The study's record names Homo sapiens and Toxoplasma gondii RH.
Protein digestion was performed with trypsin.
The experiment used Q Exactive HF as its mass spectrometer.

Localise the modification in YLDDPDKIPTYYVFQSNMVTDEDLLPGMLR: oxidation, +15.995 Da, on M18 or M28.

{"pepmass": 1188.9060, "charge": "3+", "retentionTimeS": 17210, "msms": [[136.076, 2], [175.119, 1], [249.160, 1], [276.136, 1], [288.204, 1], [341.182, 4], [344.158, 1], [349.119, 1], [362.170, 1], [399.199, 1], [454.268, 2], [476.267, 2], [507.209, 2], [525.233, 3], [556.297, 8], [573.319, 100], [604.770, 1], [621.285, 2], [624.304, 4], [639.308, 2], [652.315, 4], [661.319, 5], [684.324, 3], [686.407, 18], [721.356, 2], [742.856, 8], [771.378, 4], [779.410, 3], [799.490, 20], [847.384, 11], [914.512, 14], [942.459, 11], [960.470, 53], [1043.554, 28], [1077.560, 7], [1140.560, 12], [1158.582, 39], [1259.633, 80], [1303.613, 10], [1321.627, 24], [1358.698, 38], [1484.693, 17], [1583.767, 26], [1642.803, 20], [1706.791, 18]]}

M18 carries the modification: YLDDPDKIPTYYVFQSNM[+15.9949]VTDEDLLPGMLR. A modification at M18 accounts for y5 at 573.319, y11 at 1259.633 and y12 at 1358.698, whereas one at M28 does not.

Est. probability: 99%
What each peak is:
immonium Y: 136.076
y1: 175.119
a2: 249.160
internal FQ: 276.136
y2: 288.204
internal PDK: 341.182
internal PTY-H2O: 344.158
internal SNM[+15.9949]: 349.119
internal PTY: 362.170
internal PDKI: 454.268
y4: 476.267
b4: 507.209
internal PTYY: 525.233
y5-NH3: 556.297
y5: 573.319
internal PTYYV: 624.304
b11-H2O++: 652.315
b11++: 661.319
y6: 686.407
b12++: 742.856
y7: 799.490
b7: 847.384
y8: 914.512
b8-H2O: 942.459
b8: 960.470
y9: 1043.554
b10-H2O: 1140.560
b10: 1158.582
y11: 1259.633
b11-H2O: 1303.613
b11: 1321.627
y12: 1358.698
b12: 1484.693
b13: 1583.767
y15-CH4SO: 1642.803
y15: 1706.791